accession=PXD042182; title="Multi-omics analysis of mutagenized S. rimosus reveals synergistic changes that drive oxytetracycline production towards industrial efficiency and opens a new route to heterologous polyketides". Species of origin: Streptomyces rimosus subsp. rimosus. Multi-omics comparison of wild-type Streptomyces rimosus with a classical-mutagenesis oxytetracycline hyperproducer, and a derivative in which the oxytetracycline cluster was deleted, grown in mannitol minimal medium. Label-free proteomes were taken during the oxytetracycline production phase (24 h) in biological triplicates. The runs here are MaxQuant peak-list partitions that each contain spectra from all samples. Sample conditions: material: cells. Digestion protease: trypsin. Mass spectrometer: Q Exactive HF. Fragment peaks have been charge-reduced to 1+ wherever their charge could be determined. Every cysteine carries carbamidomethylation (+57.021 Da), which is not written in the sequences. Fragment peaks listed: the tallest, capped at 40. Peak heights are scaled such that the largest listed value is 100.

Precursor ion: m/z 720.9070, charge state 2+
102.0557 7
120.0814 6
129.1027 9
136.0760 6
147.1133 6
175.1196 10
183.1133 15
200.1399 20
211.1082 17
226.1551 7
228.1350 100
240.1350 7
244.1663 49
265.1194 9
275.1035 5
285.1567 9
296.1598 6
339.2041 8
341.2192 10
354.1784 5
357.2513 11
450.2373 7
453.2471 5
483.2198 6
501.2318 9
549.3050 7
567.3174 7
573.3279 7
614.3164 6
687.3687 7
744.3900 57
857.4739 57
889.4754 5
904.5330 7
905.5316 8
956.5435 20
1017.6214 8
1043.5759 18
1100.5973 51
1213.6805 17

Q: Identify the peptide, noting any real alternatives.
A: LNLGSVIGNSELPK
How sure: 99%

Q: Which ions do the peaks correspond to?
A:
| m/z | ion |
|---|---|
| 102.06 | Imm-E |
| 129.10 | y1-H2O |
| 147.11 | y1 |
| 200.14 | a2 |
| 211.11 | b2-NH3 |
| 226.16 | y2-H2O |
| 228.14 | b2 |
| 244.17 | y2 |
| 285.16 | internal NLG |
| 341.22 | b3 |
| 357.25 | y3 |
| 567.32 | b6-NH3 |
| 573.33 | y5 |
| 687.37 | y6 |
| 744.39 | y7 |
| 857.47 | y8 |
| 956.54 | y9 |
| 1043.58 | y10 |
| 1100.60 | y11 |
| 1213.68 | y12 |